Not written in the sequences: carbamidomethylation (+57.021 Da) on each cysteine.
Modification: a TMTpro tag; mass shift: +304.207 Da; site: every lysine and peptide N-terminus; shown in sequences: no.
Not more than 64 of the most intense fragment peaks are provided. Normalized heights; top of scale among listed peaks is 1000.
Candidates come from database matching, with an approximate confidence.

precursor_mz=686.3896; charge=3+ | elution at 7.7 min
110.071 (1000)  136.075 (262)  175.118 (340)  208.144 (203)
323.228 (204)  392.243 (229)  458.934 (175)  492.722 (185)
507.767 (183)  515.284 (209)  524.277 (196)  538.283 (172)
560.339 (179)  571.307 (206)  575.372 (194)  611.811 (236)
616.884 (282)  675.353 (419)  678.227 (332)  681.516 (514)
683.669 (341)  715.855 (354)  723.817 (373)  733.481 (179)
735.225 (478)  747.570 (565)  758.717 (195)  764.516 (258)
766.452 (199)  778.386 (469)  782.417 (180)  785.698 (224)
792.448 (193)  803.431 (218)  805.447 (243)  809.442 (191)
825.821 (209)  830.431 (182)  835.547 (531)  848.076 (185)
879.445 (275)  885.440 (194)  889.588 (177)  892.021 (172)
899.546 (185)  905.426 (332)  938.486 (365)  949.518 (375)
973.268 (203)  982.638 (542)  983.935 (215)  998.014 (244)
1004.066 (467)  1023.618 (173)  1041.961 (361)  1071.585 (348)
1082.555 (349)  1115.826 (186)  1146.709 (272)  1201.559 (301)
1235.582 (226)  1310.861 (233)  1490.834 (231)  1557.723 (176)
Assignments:
  175.12 y1 +R
  764.52 y6
  835.55 y7 +A
  560.34 y9^2 +HF
  1490.83 y13
  809.44 b5
  938.49 b6 +E
  538.28 b7^2 +H
  611.81 b8^2 +F
  715.86 b10^2 +AH
  110.07 Imm-H
  136.08 Imm-Y
Plausible peptides:
1. YVGGQEHFAHLLILR: 99%
Modified residues: only the fixed ones
Elemental formula: C90[13C]7H150N24[15N]2O23
Precursor mass error: -3.5 ppm
Share of listed intensity explained: 23%
Bonds covered: 8 of 14
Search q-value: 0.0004
Order taken from the database: Y1-V2, G3-Q5

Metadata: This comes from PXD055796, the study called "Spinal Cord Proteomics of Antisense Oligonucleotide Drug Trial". Material from Homo sapiens was analysed. Sample conditions: run type: fraction series; material: spinal cord tissue; extract: high-pH reversed-phase peptide fraction; fraction: 28. Digestion was done with trypsin. Instrument: Orbitrap Astral, HCD.